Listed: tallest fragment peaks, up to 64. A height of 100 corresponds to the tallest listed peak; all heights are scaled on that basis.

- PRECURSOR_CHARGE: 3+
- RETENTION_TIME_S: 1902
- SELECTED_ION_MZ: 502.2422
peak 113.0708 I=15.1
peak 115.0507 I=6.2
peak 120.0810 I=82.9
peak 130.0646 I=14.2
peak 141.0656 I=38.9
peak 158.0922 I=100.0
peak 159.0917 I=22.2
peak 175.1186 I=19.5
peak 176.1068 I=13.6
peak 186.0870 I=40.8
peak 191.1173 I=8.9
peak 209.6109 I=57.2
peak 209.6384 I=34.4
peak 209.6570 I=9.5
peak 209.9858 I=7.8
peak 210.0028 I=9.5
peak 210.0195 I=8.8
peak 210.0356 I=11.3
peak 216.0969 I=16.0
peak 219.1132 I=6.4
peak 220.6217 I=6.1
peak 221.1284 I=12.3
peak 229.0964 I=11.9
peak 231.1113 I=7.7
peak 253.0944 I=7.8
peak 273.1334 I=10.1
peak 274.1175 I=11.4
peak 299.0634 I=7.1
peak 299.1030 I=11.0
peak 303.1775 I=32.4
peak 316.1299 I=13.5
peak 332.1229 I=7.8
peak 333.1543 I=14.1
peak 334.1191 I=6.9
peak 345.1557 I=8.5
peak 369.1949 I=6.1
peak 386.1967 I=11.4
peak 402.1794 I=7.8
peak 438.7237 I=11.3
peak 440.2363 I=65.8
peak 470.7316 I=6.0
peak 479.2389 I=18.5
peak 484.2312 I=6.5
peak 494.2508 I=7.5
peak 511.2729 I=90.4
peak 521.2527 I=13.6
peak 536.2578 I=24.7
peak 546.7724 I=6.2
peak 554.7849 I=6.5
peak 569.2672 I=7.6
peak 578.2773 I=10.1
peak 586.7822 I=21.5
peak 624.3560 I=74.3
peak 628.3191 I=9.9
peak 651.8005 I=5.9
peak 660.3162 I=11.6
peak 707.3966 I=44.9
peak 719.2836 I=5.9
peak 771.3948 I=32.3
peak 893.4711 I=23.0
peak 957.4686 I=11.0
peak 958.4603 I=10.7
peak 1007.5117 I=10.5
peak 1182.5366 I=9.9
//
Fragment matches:
175.1186 → y1 +R
303.1775 → y2 +Q
440.2363 → y3 +H
220.6217 → y3^2+
511.2729 → y4 +A
624.3560 → y5 +I
771.3948 → y6 +M(ox)
386.1967 → y6^2+
957.4686 → y7 +W
479.2389 → y7^2+
536.2578 → y8^2+ +N
586.7822 → y9^2+ +T
660.3162 → y10^2+ +F
186.0870 → b2 +NA
333.1543 → b3 +F
494.2508 → y4-NH3
707.3966 → y6-CH4SO
893.4711 → y7-CH4SO
470.7316 → y7-NH3^2+
1007.5117 → y8-CH4SO
554.7849 → y9-CH4SO^2+
578.2773 → y9-NH3^2+
628.3191 → y10-CH4SO^2+
651.8005 → y10-NH3^2+
316.1299 → b3-NH3
158.0922 → a2
191.1173 → internal AF-CO
216.0969 → internal TN
219.1132 → internal AF
334.1191 → internal WM(ox)
402.1794 → internal TNW
120.0810 → immonium F
159.0917 → immonium W
Rank 1: NAFTNWM(ox)IAHQR - 0.99
Calculated mass: 1503.7041 Da
Mass error: +0.4 ppm
Intensity explained: 68%
Bonds covered: 10 of 11
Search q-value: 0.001
Measured neutral mass: 1503.705 Da

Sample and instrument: organism=Dictyostelium discoideum. Sample details: material: culture supernatant (secretome); treatment: starvation; time: 6 h; medium: phosphate buffer-sorbitol with 100 µM CaCl2. Protein digestion was performed with trypsin. The instrument used was Q Exactive.